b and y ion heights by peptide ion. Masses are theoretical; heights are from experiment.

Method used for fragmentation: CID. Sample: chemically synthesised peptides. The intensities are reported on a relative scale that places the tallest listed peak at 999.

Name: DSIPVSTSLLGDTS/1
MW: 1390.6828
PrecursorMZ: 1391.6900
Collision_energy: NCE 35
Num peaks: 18
492.230 15 y5
512.271 5 b5
599.304 9 b6
605.314 17 y6
692.346 38 y7
700.351 28 b7
787.383 19 b8
793.394 34 y8
880.426 173 y9
900.467 109 b9
979.494 6 y10
1013.551 182 b10
1070.573 64 b11
1076.547 999 y11
1185.600 150 b12
1189.631 70 y12
1276.663 8 y13
1286.647 394 b13

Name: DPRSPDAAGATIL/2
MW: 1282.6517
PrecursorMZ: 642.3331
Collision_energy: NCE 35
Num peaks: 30
213.087 3 b2
245.186 63 y2
334.654 1 b6^2+
346.234 42 y3
369.188 27 b3
370.172 9 b7^2+
405.691 5 b8^2+
417.271 6 y4
434.201 4 b9^2+
456.220 36 b4
469.720 46 b10^2+
474.292 40 y5
520.244 241 b11^2+
536.293 5 y11^2+
545.329 58 y6
553.273 18 b5
576.786 999 b12^2+
584.820 100 y12^2+
616.366 20 y7
668.300 15 b6
731.393 2 y8
739.337 46 b7
810.374 83 b8
828.446 23 y9
867.396 25 b9
915.478 35 y10
938.433 161 b10
1039.480 199 b11
1071.579 1 y11
1152.564 4 b12

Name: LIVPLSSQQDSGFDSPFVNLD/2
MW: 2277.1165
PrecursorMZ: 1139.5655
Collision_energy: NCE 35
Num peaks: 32
326.244 55 b3
361.172 123 y3
423.297 21 b4
460.240 77 y4
536.381 145 b5
607.309 23 y5
623.413 90 b6
704.361 662 y6
710.445 57 b7
791.393 517 y7
838.503 164 b8
906.420 351 y8
966.562 333 b9
1053.489 196 y9
1081.589 319 b10
1110.510 314 y10
1168.621 303 b11
1197.542 224 y11
1225.642 225 b12
1312.569 191 y12
1372.711 566 b13
1440.628 137 y13
1487.738 708 b14
1568.686 60 y14
1574.770 999 b15
1655.718 91 y15
1671.822 24 b16
1742.750 348 y16
1818.891 212 b17
1855.834 13 y17
1917.959 739 b18
1952.887 379 y18

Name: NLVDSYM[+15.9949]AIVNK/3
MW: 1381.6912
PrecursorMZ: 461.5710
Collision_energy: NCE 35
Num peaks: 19
147.113 43 y1
228.134 167 b2
237.158 3 y4^2+
261.156 99 y2
327.203 10 b3
346.194 11 y6^2+
360.224 66 y3
427.726 999 y7^2+
442.230 24 b4
471.242 21 y8^2+
528.755 552 y9^2+
529.262 38 b5
634.831 196 y11^2+
691.381 19 y6
692.325 14 b6
854.444 1 y7
910.398 10 b8
941.476 2 y8
1122.550 2 b10

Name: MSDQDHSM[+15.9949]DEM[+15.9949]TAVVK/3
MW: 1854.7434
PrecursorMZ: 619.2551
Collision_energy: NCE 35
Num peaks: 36
173.128 6 y3^2+
219.080 6 b2
246.181 193 y2
259.171 31 y5^2+
332.689 30 y6^2+
334.107 108 b3
345.250 86 y3
357.629 42 b6^2+
397.210 39 y7^2+
401.145 60 b7^2+
416.287 123 y4
454.723 90 y8^2+
462.165 25 b4
474.663 246 b8^2+
517.334 255 y5
532.176 354 b9^2+
571.757 558 y10^2+
640.286 90 y11^2+
664.370 591 y6
670.215 167 b11^2+
697.800 119 y12^2+
714.251 177 b6
756.258 207 b13^2+
761.829 434 y13^2+
793.412 302 y7
805.792 319 b14^2+
819.343 269 y14^2+
855.326 999 b15^2+
862.859 35 y15^2+
908.439 513 y8
948.319 55 b8
1055.475 45 y9
1063.346 24 b9
1142.507 24 y10
1192.388 31 b10
1339.424 6 b11

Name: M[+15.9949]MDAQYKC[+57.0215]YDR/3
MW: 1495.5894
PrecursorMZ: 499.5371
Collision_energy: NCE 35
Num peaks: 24
175.119 101 y1
227.108 13 y3^2+
279.083 83 b2
290.146 32 y2
307.124 56 y4^2+
371.171 116 y5^2+
394.110 55 b3
442.686 137 b7^2+
452.703 330 y6^2+
453.209 330 y3
465.147 59 b4
516.732 47 y7^2+
522.701 12 b8^2+
552.251 512 y8^2+
604.233 18 b9^2+
609.764 999 y9^2+
613.240 180 y4
661.746 109 b10^2+
675.284 435 y10^2+
741.335 18 y5
756.269 106 b6
884.364 13 b7
904.398 11 y6
1044.395 16 b8

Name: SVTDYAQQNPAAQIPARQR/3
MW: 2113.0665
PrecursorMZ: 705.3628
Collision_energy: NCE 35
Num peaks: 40
230.143 4 y3^2+
265.662 1 y4^2+
288.155 33 b3
303.178 1 y2
314.188 56 y5^2+
370.730 22 y6^2+
403.182 43 b4
434.759 20 y7^2+
459.279 8 y3
470.278 32 y8^2+
530.316 23 y4
554.323 192 y10^2+
566.246 107 b5
611.344 448 y11^2+
627.369 15 y5
637.283 312 b6
675.373 320 y12^2+
739.403 631 y13^2+
740.453 90 y6
765.341 61 b7
774.921 618 y14^2+
856.453 403 y15^2+
868.511 7 y7
893.400 75 b8
906.455 15 b17^2+
913.966 364 y16^2+
939.548 4 y8
964.490 999 y17^2+
1007.443 22 b9
1010.585 8 y9
1014.024 6 y18^2+
1104.496 5 b10
1107.638 3 y10
1175.533 8 b11
1221.681 1 y11
1246.570 2 b12
1349.740 1 y12
1374.628 4 b13
1487.713 9 b14
1655.802 1 b16

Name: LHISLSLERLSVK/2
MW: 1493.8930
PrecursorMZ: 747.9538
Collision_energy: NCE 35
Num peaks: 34
246.181 81 y2
251.150 643 b2
326.195 35 b6^2+
333.213 129 y3
364.234 676 b3
366.224 69 y6^2+
382.737 24 b7^2+
422.766 20 y7^2+
446.297 142 y4
447.258 56 b8^2+
451.266 161 b4
466.282 35 y8^2+
525.309 102 b9^2+
564.350 325 b5
566.340 64 y10^2+
602.398 631 y5
622.882 463 y11^2+
625.367 571 b11^2+
651.382 167 b6
674.901 470 b12^2+
691.412 782 y12^2+
731.441 928 y6
764.466 122 b7
844.525 236 y7
893.509 253 b8
931.557 756 y8
1044.641 279 y9
1049.610 197 b9
1131.673 999 y10
1162.694 128 b10
1244.757 870 y11
1249.726 135 b11
1348.795 236 b12
1381.816 5 y12

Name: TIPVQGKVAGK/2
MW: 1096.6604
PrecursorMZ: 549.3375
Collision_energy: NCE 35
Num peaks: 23
204.134 2 y2
215.139 17 b2
275.171 3 y3
280.182 1 y6^2+
312.192 1 b3
344.211 4 y7^2+
374.240 6 y4
393.745 2 y8^2+
411.260 1 b4
412.255 1 b8^2+
442.272 999 y9^2+
476.285 1 b10^2+
498.814 2 y10^2+
502.335 1 y5
559.356 12 y6
596.340 1 b6
687.415 23 y7
724.435 3 b7
786.483 6 y8
823.504 3 b8
883.536 141 y9
894.541 4 b9
951.562 6 b10

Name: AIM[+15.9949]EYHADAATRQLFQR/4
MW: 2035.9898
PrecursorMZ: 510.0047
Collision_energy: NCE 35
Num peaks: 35
175.119 1 y1
185.128 42 b2
282.169 1 y4^2+
283.168 1 y6^3+
303.178 4 y2
332.164 13 b3
346.198 1 y5^2+
381.168 6 b6^2+
416.687 5 b7^2+
426.230 2 y11^3+
450.246 4 y3
461.206 9 b4
471.916 17 y12^3+
474.200 8 b8^2+
474.772 8 y7^2+
492.230 71 b13^3+
526.271 70 y13^3+
529.924 1 b14^3+
545.809 24 y9^2+
563.330 47 y4
569.285 84 y14^3+
603.323 12 y10^2+
618.297 999 y15^3+
621.633 3 b16^3+
624.270 1 b5
638.841 25 y11^2+
655.992 19 y16^3+
691.389 3 y5
707.371 7 y12^2+
737.841 1 b13^2+
761.329 1 b6
853.424 1 y14^2+
948.537 1 y7
1018.430 1 b9
1019.574 1 y8

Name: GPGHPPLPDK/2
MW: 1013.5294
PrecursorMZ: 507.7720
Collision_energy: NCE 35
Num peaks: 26
147.113 10 y1
155.081 8 b2
212.103 9 b3
262.140 15 y2
272.137 3 b6^2+
285.168 4 y5^2+
328.679 2 b7^2+
333.695 21 y6^2+
349.162 475 b4
359.193 223 y3
377.206 8 b8^2+
402.224 81 y7^2+
430.735 54 y8^2+
434.719 26 b9^2+
446.215 42 b5
472.277 24 y4
479.261 57 y9^2+
543.267 24 b6
569.329 46 y5
656.352 343 b7
666.382 999 y6
753.404 20 b8
803.441 26 y7
860.462 34 y8
868.431 114 b9
957.515 1 y9

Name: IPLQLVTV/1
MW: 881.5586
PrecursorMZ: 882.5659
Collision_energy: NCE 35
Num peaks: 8
324.228 29 b3
452.287 441 b4
559.345 42 y5
565.371 503 b5
664.439 999 b6
672.429 10 y6
765.487 839 b7
769.482 75 y7

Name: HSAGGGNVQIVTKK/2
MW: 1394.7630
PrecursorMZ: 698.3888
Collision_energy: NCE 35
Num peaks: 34
225.098 64 b2
275.208 34 y2
291.125 5 b7^2+
296.135 20 b3
353.157 17 b4
376.255 82 y3
404.688 13 b9^2+
408.271 4 y7^2+
410.178 24 b5
461.230 31 b10^2+
467.200 16 b6
475.324 42 y4
510.765 23 b11^2+
522.314 15 y10^2+
561.289 91 b12^2+
581.243 52 b7
586.343 68 y12^2+
588.408 49 y5
625.336 131 b13^2+
629.859 203 y13^2+
680.311 999 b8
716.466 37 y6
808.370 54 b9
815.535 23 y7
921.454 104 b10
929.578 22 y8
986.599 30 y9
1020.522 148 b11
1043.621 56 y10
1100.642 134 y11
1121.570 101 b12
1171.679 240 y12
1249.665 96 b13
1258.711 69 y13

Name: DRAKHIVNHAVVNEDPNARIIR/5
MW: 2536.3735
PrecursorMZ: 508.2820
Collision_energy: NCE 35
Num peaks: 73
172.090 3 b3^2+
175.119 28 y1
186.468 3 y4^3+
201.147 10 y3^2+
203.447 2 b5^3+
210.147 2 y5^3+
236.137 10 b4^2+
241.142 2 b6^3+
248.161 1 y6^3+
272.135 11 b2
274.164 5 b7^3+
279.198 4 y4^2+
280.512 9 y7^3+
288.203 52 y2
304.667 23 b5^2+
312.179 4 b8^3+
314.716 6 y5^2+
343.172 51 b3
357.865 166 b9^3+
361.209 61 b6^2+
371.738 9 y6^2+
399.883 58 y10^3+
401.287 15 y3
410.743 16 b7^2+
447.590 80 b12^3+
467.764 66 b8^2+
471.267 177 b4
477.778 163 y8^2+
485.604 290 b13^3+
489.607 44 y13^3+
528.618 187 b14^3+
535.294 37 y14^3+
536.294 275 b9^2+
542.299 177 y9^2+
557.388 53 y4
566.961 475 b15^3+
571.812 264 b10^2+
573.308 30 y15^3+
599.311 436 b16^3+
599.320 436 y10^2+
606.331 95 y16^3+
608.326 39 b5
621.347 230 b11^2+
628.425 15 y5
637.326 11 b17^3+
644.025 59 y17^3+
648.855 999 y11^2+
661.005 11 b18^3+
670.881 97 b12^2+
689.712 63 y18^3+
698.389 476 y12^2+
713.039 13 b19^3+
721.410 4 b6
732.410 5 y19^3+
733.907 40 y13^2+
742.468 9 y6
750.733 6 b20^3+
756.089 6 y20^3+
788.428 4 b21^3+
792.424 15 b14^2+
802.437 6 y14^2+
808.123 2 y21^3+
820.479 7 b7
839.521 7 y7
849.937 2 b15^2+
859.458 6 y15^2+
898.464 1 b16^2+
934.522 2 b8
954.548 1 y8
955.485 1 b17^2+
965.534 1 y17^2+
1069.054 1 b19^2+
1071.581 1 b9